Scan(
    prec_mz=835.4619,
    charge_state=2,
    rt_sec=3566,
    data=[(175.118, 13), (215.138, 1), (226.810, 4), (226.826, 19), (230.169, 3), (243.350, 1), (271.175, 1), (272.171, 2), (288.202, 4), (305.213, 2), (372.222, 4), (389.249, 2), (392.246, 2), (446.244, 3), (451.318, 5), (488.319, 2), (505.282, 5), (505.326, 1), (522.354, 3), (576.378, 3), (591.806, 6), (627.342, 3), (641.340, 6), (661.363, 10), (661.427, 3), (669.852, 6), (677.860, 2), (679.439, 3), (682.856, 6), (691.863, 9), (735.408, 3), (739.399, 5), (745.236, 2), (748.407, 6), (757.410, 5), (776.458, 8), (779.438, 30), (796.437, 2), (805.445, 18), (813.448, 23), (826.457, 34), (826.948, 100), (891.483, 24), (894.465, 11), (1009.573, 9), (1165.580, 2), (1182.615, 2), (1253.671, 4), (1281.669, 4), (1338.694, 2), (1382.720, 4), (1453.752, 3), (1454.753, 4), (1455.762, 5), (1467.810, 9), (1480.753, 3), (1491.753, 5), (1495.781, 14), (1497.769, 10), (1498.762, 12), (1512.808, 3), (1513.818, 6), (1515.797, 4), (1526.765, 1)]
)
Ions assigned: 175.118 y1 | 215.138 internal TL | 271.175 y2-NH3 | 288.202 y2 | 305.213 tag ion | 372.222 y3-NH3 | 389.249 y3 | 392.246 b1 | 446.244 b5 2+ | 488.319 y4 | 505.326 b2 | 591.806 b7 2+ | 641.340 b8 2+ | 661.363 y5-NH3 | 661.427 b3 | 682.856 b9-H2O 2+ | 691.863 b9 2+ | 739.399 b10-H2O 2+ | 748.407 b10 2+ | 776.458 b4 | 779.438 y6 | 826.457 precursor-H2O 2+ | 826.948 precursor-NH3 2+ | 891.483 b5 | 894.465 y7 | 1165.580 y9 | 1182.615 b7 | 1253.671 a8 | 1281.669 b8 | 1382.720 b9
Best candidate: [TMTpro]-SLRDDTW[Trp->Kynurenin]VTLR (strong, 90%)
Modifications: a TMTpro tag on the N-terminus and oxidation to kynurenine on W7; Neutral mass: 1668.909 Da; Order not fixed by the main ion series: T6-W7

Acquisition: Protein cleavage by trypsin. The instrument was Orbitrap Fusion Lumos.